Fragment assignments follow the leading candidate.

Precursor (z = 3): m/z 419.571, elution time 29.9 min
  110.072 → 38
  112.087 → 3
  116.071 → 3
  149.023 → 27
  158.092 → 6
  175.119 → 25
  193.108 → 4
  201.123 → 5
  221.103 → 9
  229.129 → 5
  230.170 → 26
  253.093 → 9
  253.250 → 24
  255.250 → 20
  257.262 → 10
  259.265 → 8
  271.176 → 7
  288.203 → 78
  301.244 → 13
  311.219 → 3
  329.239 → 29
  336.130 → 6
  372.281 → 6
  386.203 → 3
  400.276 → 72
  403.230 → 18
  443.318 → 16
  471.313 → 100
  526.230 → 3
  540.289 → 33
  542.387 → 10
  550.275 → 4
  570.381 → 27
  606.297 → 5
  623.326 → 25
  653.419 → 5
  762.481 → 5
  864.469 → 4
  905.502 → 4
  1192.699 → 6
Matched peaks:
y1 175.119
y2 288.203
y3 403.230
y4 540.289
b1 329.239
b2 400.276
b3 471.313
b4 570.381
y1-NH3 158.092
y2-NH3 271.176
y3-NH3 386.203
y5-CH4SO 623.326
y8-CH4SO 864.469
b5-CH4SO 653.419
b7-CH4SO 905.502
a1 301.244
a2 372.281
a3 443.318
a4 542.387
internal-HD 253.093
imm. H 110.072
imm. R-NH3 112.087
cleaved tag 230.170
First choice: (tmt)-VAAVM(ox)HDLR, confident, 99%
Theoretical neutral mass: 1255.6910 Da
Bonds covered: 8 of 8
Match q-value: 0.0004
Protein match: Major facilitator superfamily (MFS) profile domain-containing protein (KIW84_012097, A0A9D5BGL9)
Neutral mass: 1255.691 Da
Order not fixed by the main ion series: none

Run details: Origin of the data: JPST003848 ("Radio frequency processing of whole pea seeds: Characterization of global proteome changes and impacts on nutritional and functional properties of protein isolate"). Sample species: Lathyrus oleraceus subsp. oleraceus. Conditions of this sample: material: seed protein isolate. Protease for the digest: trypsin. Spectra from Q Exactive.